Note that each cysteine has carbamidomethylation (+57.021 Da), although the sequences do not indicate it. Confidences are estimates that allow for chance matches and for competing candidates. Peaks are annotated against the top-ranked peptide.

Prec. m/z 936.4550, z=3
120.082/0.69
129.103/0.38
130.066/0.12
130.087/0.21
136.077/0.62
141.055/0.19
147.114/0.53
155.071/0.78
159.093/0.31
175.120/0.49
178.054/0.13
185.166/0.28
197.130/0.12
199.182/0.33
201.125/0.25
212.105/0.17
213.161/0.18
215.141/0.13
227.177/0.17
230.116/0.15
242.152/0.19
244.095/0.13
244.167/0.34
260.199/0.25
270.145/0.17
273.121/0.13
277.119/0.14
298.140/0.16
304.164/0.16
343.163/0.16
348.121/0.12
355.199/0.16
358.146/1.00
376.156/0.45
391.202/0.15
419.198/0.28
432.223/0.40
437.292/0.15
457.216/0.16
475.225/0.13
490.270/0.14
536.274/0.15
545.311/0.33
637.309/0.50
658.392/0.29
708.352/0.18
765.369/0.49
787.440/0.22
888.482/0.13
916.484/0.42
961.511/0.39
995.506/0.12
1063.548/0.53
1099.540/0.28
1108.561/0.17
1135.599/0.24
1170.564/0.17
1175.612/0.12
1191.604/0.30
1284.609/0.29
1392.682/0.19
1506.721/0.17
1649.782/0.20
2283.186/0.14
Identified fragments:
| m/z | ion |
|---|---|
| 175.120 | y_1 |
| 304.164 | y_2 |
| 432.223 | y_3 |
| 545.311 | y_4 |
| 658.392 | y_5 |
| 787.440 | y_6 |
| 916.484 | y_7 |
| 1063.548 | y_8 |
| 1191.604 | y_9 |
| 1392.682 | y_11 |
| 1506.721 | y_12 |
| 213.161 | b_2 |
| 1284.609 | b_14-17 |
| 185.166 | a_2 |
| 273.121 | TGN internal |
| 120.082 | imm F |
ID: VLQTSSTGNEAGGVNSNQFEELLQER
Confidence: high, 90%
Modified residues: none; Molecular formula: C116H187N35O46; Explained intensity: 29%; From protein: Thyroid receptor-interacting protein 11 (TRIP11, Q15643); Location: 1186-1211; Species: Homo sapiens; Precursor neutral mass: 2806.343 Da; Specificity: one end was not made by the enzyme; Residues whose order the peaks leave open: V1-L2, Q3-V14, S16-N17

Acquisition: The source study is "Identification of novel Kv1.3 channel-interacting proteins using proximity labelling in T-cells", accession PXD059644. Species of origin: Homo sapiens. Recorded for this sample: strain: Jurkat clone E6-1; material: cells; medium: RPMI-1640 with 10% FBS. Protein cleavage by trypsin. The instrument used was Q Exactive. Fragment m/z values are singly charged equivalents where a charge could be assigned, and as recorded otherwise.